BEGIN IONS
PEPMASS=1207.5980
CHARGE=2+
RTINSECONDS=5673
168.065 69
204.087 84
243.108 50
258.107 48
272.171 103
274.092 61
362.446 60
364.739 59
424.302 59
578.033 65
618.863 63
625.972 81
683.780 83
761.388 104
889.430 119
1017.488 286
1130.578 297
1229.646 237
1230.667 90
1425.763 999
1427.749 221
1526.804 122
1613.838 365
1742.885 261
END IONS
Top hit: AVEENQESTPVVIQQETTGTPR selected as M+1 - 0.90
Formula: C100H165N29O40 | Theoretical neutral mass: 2412.1769 Da | Backbone bonds with an ion: 10 of 21 | Organism: Homo sapiens | Measured neutral mass: 2413.181 Da (M+1 peak) | Order not fixed by the main ion series: A1-Q6, P10-V11, E16-T20, P21-R22
Fragment ions:
* 1425.763 = y13
* 1613.838 = y15
* 1130.578 = y10
* 1017.488 = y9
* 1742.885 = y16
* 1229.646 = y11
* 1526.804 = y14
* 889.430 = y8
* 761.388 = y7
* 272.171 = y2
* 243.108 = internal NQ
* 258.107 = internal QE

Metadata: Sampled organism(s): Homo sapiens. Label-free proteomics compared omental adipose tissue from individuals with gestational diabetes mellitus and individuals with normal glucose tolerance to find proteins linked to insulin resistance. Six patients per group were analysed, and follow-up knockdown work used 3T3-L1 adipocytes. The sample: material: omental adipose tissue; method: label-free, Q Exactive. Fragmentation = HCD.